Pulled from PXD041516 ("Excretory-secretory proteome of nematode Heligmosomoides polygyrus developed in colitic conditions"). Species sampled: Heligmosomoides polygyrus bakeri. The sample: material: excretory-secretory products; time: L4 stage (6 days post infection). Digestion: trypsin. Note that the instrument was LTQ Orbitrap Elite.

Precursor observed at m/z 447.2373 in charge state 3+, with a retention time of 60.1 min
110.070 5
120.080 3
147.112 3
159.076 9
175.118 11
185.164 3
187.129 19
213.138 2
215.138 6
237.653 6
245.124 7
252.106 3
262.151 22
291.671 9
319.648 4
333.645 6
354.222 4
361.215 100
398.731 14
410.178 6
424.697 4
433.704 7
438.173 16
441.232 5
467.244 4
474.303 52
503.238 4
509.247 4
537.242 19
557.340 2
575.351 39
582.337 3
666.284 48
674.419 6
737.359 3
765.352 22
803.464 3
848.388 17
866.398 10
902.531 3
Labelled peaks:
- 175.118: y1 +R
- 262.151: y2 +S
- 361.215: y3 +V
- 474.303: y4 +I
- 237.653: y4^2
- 575.351: y5 +T
- 674.419: y6 +V
- 803.464: y7 +E
- 902.531: y8 +V
- 438.173: b4
- 537.242: b5 +V
- 666.284: b6 +E
- 333.645: b6^2
- 765.352: b7 +V
- 866.398: b8 +T
- 433.704: b8^2
- 245.124: y2-17
- 557.340: y5-18
- 848.388: b8-18
- 424.697: b8-18^2
- 159.076: a2
- 410.178: a4
- 509.247: a5
- 737.359: a7
- 441.232: precursor-18^3
- 215.138: int TI
- 110.070: immonium H
Peptide call: DANHVEVTIVSR
ID confidence: 99%
PTMs: none
Formula: C56H94N18O20
Calculated mass: 1338.6892 Da
Share of listed intensity explained: 86%
Bond coverage: 8 of 11
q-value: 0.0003
Neutral mass: 1338.690 Da
Order taken from the database: D1-H4